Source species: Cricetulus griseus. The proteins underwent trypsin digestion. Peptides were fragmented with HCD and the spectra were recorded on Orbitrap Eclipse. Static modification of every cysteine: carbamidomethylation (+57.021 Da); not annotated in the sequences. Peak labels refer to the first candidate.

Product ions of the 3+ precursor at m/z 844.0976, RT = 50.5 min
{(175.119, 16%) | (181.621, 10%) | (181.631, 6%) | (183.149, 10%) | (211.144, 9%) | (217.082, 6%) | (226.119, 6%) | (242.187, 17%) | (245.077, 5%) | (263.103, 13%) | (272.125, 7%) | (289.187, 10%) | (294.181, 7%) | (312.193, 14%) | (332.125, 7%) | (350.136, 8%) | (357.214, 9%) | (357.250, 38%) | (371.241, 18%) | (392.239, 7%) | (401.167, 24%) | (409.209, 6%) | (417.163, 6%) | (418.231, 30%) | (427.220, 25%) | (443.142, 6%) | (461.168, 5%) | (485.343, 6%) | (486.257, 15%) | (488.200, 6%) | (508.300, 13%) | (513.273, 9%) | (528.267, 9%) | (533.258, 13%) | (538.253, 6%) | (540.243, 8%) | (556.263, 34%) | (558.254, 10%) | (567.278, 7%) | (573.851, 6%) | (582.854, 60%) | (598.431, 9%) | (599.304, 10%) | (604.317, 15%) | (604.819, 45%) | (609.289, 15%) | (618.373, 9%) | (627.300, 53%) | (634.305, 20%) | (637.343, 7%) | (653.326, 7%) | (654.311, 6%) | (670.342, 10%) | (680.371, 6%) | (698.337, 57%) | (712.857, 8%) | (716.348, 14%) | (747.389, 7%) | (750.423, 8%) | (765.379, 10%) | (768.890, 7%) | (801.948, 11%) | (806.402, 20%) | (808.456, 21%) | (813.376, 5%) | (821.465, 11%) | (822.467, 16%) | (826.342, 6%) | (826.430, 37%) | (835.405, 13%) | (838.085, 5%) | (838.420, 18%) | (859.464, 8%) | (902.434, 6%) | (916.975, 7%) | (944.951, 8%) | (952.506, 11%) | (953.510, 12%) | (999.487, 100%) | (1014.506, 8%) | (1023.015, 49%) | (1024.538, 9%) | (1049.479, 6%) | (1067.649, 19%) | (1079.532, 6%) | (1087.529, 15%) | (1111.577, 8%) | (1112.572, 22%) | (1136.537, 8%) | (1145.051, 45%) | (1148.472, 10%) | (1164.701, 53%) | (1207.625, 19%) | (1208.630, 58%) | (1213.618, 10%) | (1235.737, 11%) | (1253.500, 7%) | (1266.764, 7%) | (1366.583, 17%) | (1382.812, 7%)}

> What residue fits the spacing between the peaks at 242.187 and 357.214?
Observed difference: 115.027. Matching residue: aspartate (D). Residue mass: 115.027.

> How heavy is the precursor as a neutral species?
The m/z less the proton mass (1.00728), all multiplied by 3, is 2529.271 Da.

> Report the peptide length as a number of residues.
Residue count: 22.

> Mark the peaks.
- 582.85: y10++
- 698.34: b6
- 1164.70: y10
- 1023.02: y18++
- 1145.05: y20++
- 357.25: y3
- 806.40: y21+++
- 1067.65: y9
- 838.42: parent-NH3+++
- 242.19: b2
- 1366.58: b12
- 486.26: b4
- 1087.53: b19++
- 1235.74: y11
- 801.95: y14++
- 1148.47: b10
- 670.34: a6
- 598.43: y5
- 618.37: y11++
- 357.21: b3
- 859.46: y15++
- 1014.51: y18-NH3++
- 1136.54: y20-NH3++
- 567.28: internal PPKED
- 916.98: y16++
- 1382.81: y12
- 573.85: y10-H2O++
- 443.14: internal PDDD
- 485.34: y4
- 838.09: parent-H2O+++

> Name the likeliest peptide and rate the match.
IKDEPDDDGYFAPPKEDIKPLK
Estimated probability: 0.99